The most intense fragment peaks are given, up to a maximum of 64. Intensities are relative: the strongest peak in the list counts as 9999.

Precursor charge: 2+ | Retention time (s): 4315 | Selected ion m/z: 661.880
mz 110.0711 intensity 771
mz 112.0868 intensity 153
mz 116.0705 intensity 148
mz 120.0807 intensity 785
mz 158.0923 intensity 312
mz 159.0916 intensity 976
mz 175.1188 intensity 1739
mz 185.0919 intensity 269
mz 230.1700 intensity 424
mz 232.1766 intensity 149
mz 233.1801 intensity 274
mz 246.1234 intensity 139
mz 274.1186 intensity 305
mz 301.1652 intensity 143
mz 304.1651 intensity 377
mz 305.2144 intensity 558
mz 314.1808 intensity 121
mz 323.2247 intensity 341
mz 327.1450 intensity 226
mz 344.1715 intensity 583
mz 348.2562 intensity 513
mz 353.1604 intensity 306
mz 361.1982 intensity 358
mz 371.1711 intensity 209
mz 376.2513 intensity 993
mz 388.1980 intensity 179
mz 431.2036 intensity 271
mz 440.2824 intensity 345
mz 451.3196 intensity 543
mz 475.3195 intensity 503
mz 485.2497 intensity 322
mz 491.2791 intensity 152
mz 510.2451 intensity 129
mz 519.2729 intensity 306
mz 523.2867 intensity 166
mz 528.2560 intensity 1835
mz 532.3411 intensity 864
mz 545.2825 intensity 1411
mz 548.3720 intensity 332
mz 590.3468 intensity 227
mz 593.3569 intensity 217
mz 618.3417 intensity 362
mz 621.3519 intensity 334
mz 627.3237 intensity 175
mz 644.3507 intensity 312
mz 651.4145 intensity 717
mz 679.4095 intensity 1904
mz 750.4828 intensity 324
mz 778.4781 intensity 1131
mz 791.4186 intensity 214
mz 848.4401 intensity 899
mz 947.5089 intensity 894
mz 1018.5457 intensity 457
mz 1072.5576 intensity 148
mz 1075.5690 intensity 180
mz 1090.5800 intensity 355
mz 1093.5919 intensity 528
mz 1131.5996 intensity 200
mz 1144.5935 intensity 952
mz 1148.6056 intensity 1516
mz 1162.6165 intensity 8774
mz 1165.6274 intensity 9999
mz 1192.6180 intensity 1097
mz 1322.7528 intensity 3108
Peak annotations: 175.1188 = y1 +R | 361.1982 = y2 +W | 545.2825 = y4 +PS | 644.3507 = y5 +V | 791.4186 = y6 +F | 848.4401 = y7 +G | 947.5089 = y8 +V | 376.2513 = b1 +(+304.21)-A | 475.3195 = b2 +V | 532.3411 = b3 +G | 679.4095 = b4 +F | 778.4781 = b5 +V | 158.0923 = y1-NH3 | 344.1715 = y2-NH3 | 431.2036 = y3-NH3 | 528.2560 = y4-NH3 | 627.3237 = y5-NH3 | 348.2562 = a1 | 651.4145 = a4 | 750.4828 = a5 | 1322.7528 = prec | 304.1651 = int VGF | 353.1604 = int PSW-H2O | 371.1711 = int PSW | 112.0868 = immonium R-NH3 | 120.0807 = immonium F | 159.0916 = immonium W | 305.2144 = intact tag
Putative IDs:
- (+304.21)-AVGFVPSWR [99%]
Mods: a TMTpro tag on the N-terminus; Formula: C57[13C]7H96N14[15N]2O14; Calculated monoisotopic mass: 1321.7467 Da; Explained intensity: 42%; Protein match: Ubiquitin carboxyl-terminal hydrolase 54 (Usp54, Q6IE24); Location: 636-644; Species: Rattus norvegicus

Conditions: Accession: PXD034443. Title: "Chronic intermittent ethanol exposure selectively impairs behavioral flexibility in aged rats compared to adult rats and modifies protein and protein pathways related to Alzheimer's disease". Species of origin: Rattus norvegicus. Recorded for this sample: material: hippocampus; time: aged (70 weeks old at start); tmt mix: ethanol gavage and water gavage rats; fraction: 5. The protease used was trypsin. Recorded on Q Exactive HF.